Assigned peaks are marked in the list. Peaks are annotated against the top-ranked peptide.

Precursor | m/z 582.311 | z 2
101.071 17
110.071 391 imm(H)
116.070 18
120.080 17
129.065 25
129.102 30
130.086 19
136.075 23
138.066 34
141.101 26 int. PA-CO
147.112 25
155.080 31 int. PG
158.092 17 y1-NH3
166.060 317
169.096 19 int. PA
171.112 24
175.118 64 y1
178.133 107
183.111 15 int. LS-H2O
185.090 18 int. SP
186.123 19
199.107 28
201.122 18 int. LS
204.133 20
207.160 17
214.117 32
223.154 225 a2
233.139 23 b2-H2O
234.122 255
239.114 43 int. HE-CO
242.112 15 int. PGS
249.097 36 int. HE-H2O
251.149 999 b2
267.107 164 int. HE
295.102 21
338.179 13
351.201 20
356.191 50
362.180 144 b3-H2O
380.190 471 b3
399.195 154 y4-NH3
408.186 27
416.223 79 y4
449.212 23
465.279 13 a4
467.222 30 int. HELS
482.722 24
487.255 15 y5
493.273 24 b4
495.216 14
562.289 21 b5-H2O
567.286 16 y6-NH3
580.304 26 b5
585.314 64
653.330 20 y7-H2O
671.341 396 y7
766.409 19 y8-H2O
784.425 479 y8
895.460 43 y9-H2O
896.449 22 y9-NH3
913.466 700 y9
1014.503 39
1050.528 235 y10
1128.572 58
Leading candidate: LHELSPAPGSR 99%
Modifications: none
Elemental formula: C50H82N16O16
Monoisotopic mass: 1162.6095 Da
Matched intensity: 78%
Bond coverage: 8 of 10
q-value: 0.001
Measured neutral mass: 1162.607 Da

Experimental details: The protein sample was treated with trypsin for digestion. Instrument: Q Exactive. Charge deconvolution was applied to those fragments whose charge was readable.